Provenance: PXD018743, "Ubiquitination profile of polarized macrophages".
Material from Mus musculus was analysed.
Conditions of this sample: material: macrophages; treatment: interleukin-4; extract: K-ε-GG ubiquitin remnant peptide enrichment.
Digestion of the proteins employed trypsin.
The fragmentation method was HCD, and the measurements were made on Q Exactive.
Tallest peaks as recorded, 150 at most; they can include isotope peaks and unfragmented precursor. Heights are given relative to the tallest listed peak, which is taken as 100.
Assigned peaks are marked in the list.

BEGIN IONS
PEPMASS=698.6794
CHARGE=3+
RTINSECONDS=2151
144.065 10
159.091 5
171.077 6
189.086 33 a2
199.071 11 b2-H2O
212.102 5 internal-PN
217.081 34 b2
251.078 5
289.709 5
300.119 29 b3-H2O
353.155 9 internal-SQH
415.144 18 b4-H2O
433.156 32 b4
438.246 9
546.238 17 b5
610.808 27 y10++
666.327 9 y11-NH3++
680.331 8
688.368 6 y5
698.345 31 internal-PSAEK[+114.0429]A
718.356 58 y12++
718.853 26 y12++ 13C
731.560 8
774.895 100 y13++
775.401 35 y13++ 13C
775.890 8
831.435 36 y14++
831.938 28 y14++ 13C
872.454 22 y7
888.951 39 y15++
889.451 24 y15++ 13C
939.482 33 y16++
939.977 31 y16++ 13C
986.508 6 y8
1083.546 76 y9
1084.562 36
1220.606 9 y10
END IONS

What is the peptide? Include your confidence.
DTTDIISQHPNPSAEK[+114.0429]AR (0.99)

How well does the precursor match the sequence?
The calculated m/z equals 698.6785; accordingly, the error equals +1.2 ppm.

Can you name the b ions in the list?
b2, b4 and b5.

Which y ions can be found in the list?
y5, y7, y8, y9, y10, y12, y13, y14, y15 and y16.

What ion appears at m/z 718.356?
The ion y12++ gives the peak at m/z 718.356; it corresponds to the last 12 residues (SQHPNPSAEKAR), charge 2+.